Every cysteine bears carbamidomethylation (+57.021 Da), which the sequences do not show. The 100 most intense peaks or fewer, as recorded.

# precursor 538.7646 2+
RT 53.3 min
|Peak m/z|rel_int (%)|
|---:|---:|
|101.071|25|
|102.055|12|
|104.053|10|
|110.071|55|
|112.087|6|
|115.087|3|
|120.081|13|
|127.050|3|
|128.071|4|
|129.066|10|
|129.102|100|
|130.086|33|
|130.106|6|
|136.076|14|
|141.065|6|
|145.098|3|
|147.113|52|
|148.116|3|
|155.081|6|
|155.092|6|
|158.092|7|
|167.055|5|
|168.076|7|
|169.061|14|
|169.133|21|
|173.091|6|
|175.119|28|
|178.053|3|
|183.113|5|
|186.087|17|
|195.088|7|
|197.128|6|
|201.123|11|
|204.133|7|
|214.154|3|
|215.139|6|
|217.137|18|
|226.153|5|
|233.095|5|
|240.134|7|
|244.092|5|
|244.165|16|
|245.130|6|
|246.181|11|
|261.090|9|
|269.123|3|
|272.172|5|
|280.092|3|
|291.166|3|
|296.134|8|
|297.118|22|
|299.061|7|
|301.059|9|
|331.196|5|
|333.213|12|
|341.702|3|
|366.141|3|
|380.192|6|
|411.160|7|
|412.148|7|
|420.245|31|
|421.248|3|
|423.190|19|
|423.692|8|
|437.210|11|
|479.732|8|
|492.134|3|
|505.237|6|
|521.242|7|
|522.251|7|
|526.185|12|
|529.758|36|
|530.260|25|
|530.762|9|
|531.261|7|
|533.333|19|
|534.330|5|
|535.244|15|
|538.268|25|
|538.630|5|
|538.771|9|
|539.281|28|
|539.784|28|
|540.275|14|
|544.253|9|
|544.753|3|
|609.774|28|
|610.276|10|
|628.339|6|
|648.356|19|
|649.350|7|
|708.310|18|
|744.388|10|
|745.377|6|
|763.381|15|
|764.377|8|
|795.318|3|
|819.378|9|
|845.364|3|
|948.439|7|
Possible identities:
  QGQDN[Deamidated]LSSVK: very strong
Modifications: deamidation on N5
Bond coverage: 8 of 9
Protein: Endoplasmic reticulum resident protein 29 (ERP29, P30040)
Protein positions: 183-192
Organism: Homo sapiens
Observed mass: 1075.515 Da
Order not shown by the fragments: Q1-G2
Ion assignments:
  147.113 y1
  246.181 y2
  333.213 y3
  420.245 y4
  533.333 y5
  648.356 y6
  763.381 y7
  186.087 b2
  129.102 y1-H2O
  130.086 y1-NH3
  745.377 y7-H2O
  168.076 b2-H2O
  169.061 b2-NH3
  296.134 b3-H2O
  297.118 b3-NH3
  411.160 b4-H2O
  412.148 b4-NH3
  526.185 b5-H2O
  101.071 a1
  158.092 a2
  529.758 precursor-H2O^2
  130.106 y1-H2O+i
  148.116 y1+i
  421.248 y4+i
  530.260 precursor-H2O^2+i
  530.762 precursor-H2O^2+2i
  531.261 precursor-H2O^2+3i

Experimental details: Organism: Homo sapiens. Enzymatic digestion was performed using trypsin. Precursor fragmentation: HCD.